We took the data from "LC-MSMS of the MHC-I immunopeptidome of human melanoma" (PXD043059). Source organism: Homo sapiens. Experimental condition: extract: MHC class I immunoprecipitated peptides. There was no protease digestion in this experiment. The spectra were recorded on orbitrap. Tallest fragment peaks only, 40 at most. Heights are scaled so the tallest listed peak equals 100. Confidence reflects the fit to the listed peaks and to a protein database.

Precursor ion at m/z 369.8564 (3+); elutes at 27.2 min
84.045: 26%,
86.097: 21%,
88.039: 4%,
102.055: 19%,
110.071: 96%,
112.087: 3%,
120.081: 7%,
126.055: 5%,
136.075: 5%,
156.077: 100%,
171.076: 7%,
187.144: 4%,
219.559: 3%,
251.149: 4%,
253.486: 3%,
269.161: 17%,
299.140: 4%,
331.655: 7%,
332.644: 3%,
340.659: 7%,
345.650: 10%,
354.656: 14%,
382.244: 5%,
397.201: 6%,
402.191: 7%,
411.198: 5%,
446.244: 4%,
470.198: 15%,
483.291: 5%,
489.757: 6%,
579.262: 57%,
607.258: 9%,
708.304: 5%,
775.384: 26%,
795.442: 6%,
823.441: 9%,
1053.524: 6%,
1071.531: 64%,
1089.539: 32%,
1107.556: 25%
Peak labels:
imm E-H2O	84.045
imm L/I	86.097
imm D	88.039
a1	102.055
imm H	110.071
imm R-NH3	112.087
y1	156.077
y2-H2O	251.149
y2	269.161
b6-H2O²⁺	354.656
y3	382.244
b7-H2O²⁺	411.198
y7²⁺	446.244
b4-H2O	470.198
y4	483.291
y8²⁺	489.757
b5-H2O	607.258
b6-H2O	708.304
precursor	1107.556
Possible sequences:
- ESDRHTLLH 99%
Chemical formula: C46H74N16O16
Monoisotopic mass: 1106.5469 Da
Mass error: +0.5 ppm
From protein: Translocation protein SEC63 homolog (SEC63, Q9UGP8)
Location: 417-425
Measured neutral mass: 1106.547 Da